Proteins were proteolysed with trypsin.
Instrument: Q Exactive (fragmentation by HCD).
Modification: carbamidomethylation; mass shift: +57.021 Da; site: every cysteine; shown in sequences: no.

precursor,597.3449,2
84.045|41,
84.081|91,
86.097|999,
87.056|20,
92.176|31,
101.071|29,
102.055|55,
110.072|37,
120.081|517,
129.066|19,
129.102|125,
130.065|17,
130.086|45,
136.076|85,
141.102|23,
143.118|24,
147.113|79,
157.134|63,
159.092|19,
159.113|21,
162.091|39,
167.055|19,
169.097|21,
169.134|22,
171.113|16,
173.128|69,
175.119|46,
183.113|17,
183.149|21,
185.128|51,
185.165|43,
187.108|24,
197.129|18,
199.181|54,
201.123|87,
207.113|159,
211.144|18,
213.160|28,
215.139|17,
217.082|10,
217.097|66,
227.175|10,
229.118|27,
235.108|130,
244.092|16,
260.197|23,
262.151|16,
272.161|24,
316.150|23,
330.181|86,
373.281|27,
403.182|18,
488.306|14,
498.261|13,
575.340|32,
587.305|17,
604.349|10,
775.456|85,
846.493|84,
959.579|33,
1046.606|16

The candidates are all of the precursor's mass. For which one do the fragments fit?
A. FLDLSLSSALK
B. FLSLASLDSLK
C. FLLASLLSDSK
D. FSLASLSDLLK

Answer: D (FSLASLSDLLK). The matched b and y ions number 3 for A, 5 for B, 2 for C and 10 for D.

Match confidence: very strong, 99%
Peak annotations: Imm-K-NH3 (84.081) | Imm-L/I (86.097) | Imm-F (120.081) | y1-H2O (129.102) | y1-NH3 (130.086) | y1 (147.113) | int(LA-CO) (157.134) | int(SL-CO) (173.128) | int(SL-H2O) (183.113) | int(LA) (185.128) | int(LL-CO) (199.181) | int(SL) (201.123) | a2 (207.113) | b2-H2O (217.097) | int(LL) (227.175) | int(DL) (229.118) | b2 (235.108) | y2 (260.197) | int(SLA) (272.161) | int(LSD) (316.150) | b3-H2O (330.181) | y3 (373.281) | int(SLSD) (403.182) | y4 (488.306) | y5 (575.340) | y7 (775.456) | y8 (846.493) | y9 (959.579) | y10 (1046.606)